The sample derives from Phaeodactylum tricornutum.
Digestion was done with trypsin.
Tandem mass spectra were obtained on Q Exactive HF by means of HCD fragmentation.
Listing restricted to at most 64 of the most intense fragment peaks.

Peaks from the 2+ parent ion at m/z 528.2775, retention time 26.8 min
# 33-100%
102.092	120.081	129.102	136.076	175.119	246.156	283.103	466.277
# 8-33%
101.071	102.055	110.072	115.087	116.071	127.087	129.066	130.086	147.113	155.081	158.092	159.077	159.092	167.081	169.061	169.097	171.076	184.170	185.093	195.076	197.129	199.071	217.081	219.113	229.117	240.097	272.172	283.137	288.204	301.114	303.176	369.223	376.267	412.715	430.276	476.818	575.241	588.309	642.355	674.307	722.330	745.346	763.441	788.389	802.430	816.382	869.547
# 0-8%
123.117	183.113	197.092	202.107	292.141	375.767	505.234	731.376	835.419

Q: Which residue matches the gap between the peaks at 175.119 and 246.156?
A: The spacing of 71.037 matches alanine (A), whose residue mass is 71.037.

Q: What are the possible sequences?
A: EGNLLPEGAR, firm, 99%

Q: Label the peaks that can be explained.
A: 102.055 [a(1)], 158.092 [y(1)-NH3], 159.077 [a(2)], 169.061 [b(2)-H2O], 175.119 [y(1)], 246.156 [y(2)], 283.103 [b(3)-H2O], 301.114 [b(3)], 303.176 [y(3)], 369.223 [y(7)-H2O²⁺], 642.355 [y(6)]

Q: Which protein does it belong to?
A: Uncharacterized protein (PHATRDRAFT_50451, B7GE59), residues 413 to 422.

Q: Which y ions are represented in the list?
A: y1, y2, y3 and y6.

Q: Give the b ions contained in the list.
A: b3.

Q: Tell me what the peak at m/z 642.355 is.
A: m/z 642.355, ion y(6), the last 6 residues (LPEGAR), charge 1+.